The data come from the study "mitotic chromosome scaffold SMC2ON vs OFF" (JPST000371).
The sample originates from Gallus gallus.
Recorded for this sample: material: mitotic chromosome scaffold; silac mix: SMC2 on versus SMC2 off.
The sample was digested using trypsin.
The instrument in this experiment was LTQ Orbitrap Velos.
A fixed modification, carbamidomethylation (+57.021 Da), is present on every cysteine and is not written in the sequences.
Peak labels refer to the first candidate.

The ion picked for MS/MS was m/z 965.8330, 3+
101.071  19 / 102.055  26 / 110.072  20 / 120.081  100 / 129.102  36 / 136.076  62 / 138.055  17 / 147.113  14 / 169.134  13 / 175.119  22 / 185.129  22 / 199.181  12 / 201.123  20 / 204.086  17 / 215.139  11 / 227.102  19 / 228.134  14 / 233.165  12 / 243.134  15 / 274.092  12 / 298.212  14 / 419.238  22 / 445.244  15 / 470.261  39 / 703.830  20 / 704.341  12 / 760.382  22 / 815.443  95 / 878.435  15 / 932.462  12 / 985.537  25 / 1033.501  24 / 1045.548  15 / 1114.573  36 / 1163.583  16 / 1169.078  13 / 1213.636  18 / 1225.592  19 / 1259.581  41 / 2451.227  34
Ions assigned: 147.113 is y1, 1169.078 is y20²⁺, 185.129 is b2, 298.212 is b3, 445.244 is b4, 129.102 is y1-H2O, 1045.548 is y9-NH3, 101.071 is imm(Q), 102.055 is imm(E), 120.081 is imm(F)
Best candidate: LALM[Oxidation]LNDVELVEDIFTSCKDVVVQK selected as M+1
Match confidence: low, 50%
Lower-ranked matches: none of these [low, 50%]
Neutral mass: 2894.477 Da (M+1 peak)